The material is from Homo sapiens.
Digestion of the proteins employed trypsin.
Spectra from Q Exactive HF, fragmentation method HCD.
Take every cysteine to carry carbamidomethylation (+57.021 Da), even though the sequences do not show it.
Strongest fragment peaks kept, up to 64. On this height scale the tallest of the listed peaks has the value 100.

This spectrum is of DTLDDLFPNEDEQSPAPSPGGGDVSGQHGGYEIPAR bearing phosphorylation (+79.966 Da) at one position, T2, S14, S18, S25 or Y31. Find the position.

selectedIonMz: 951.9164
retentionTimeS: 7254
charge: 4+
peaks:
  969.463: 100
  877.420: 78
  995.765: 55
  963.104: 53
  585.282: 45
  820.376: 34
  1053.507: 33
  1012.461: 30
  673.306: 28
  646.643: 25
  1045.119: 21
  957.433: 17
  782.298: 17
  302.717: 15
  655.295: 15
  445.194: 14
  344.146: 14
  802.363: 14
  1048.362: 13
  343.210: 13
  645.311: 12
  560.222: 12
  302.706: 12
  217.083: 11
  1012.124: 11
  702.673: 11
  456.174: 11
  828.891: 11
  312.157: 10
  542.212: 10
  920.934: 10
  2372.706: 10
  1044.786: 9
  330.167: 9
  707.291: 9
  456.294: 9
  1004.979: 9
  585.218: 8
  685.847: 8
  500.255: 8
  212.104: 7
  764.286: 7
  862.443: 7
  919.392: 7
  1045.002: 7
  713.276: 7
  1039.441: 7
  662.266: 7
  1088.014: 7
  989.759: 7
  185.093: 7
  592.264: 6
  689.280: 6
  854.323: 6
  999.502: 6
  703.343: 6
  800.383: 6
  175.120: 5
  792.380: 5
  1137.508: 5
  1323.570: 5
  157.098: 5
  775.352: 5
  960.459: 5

With the modification on S14 there is a fit to y20+++ at 646.643, y20++ at 969.463 and y22++ at 1053.507; with it on S18 there is not. Modification at S14 explains y18+++ at 585.282, y18++ at 877.420 and y20++ at 969.463; modification at S25 does not. The modification must be on S14, not on T2, to fit b4+ at 445.194, b6+ at 673.306 and y29+++ at 995.765. Position of the modification: S14. Written out: DTLDDLFPNEDEQS(ph)PAPSPGGGDVSGQHGGYEIPAR.

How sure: 0.99
Labelled peaks: 157.098: int. PS-CO, 175.120: y1+, 185.093: int. PS, 212.104: int. PN, 217.083: b2+, 312.157: b3-H2O+, 330.167: b3+, 343.210: y3+, 344.146: int. LDD, 445.194: b4+, 456.174: int. PNED, 456.294: y4+, 500.255: y9++, 542.212: b5-H2O+, 560.222: b5+, 585.218: int. PNEDE, 585.282: y18+++, 645.311: a6+, 646.643: y20+++, 655.295: b6-H2O+, 673.306: b6+, 685.847: y13++, 702.673: y22+++, 713.276: int. PNEDEQ, 792.380: a7+, 800.383: y16++, 802.363: b7-H2O+, 820.376: b7+, 828.891: y17++, 862.443: y8+, 877.420: y18++, 920.934: y19++, 960.459: y20-H2O++, 969.463: y20++, 995.765: y29+++, 999.502: y9+, 1004.979: y21++, 1044.786: y30+++, 1045.002: y22-NH3++, 1045.119: y30+++ isotope, 1053.507: y22++, 1088.014: y23-H3PO4++